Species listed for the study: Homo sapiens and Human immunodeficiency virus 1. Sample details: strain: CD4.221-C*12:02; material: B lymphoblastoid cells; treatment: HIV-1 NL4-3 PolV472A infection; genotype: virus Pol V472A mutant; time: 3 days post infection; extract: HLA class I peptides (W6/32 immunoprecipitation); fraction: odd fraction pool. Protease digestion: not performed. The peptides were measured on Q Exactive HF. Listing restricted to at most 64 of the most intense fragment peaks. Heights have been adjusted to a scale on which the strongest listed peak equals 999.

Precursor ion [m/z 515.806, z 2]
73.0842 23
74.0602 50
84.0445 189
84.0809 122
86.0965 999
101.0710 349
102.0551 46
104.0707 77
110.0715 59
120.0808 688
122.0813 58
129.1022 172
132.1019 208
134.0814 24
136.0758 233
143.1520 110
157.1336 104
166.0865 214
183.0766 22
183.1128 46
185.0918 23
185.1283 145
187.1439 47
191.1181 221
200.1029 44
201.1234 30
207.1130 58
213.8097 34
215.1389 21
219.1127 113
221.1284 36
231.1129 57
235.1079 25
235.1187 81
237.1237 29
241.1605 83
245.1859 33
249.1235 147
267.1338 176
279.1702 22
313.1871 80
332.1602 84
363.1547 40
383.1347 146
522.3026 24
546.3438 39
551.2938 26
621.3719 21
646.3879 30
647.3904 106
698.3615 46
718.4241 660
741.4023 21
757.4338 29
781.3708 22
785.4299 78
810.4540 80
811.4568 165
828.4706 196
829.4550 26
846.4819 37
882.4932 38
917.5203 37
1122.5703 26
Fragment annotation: y1 = 132.1019; y2 = 279.1702; y4 = 522.3026; y5 = 621.3719; y6 = 718.4241; y7 = 846.4819; y8 = 917.5203; b2 = 185.1283; b3 = 313.1871; y7-H2O = 828.4706; y7-NH3 = 829.4550; a2 = 157.1336; internal AQ = 200.1029; internal SF-CO = 207.1130; internal SF = 235.1079; Q-NH3 immonium = 84.0445; L/I immonium = 86.0965; Q immonium = 101.0710; F immonium = 120.0808
Peptide: IAQPVRSFL, 99%
Monoisotopic mass: 1029.5971 Da | Protein: SLAIN motif-containing protein 1 (SLAIN1, Q8ND83) | Precursor neutral mass: 1029.597 Da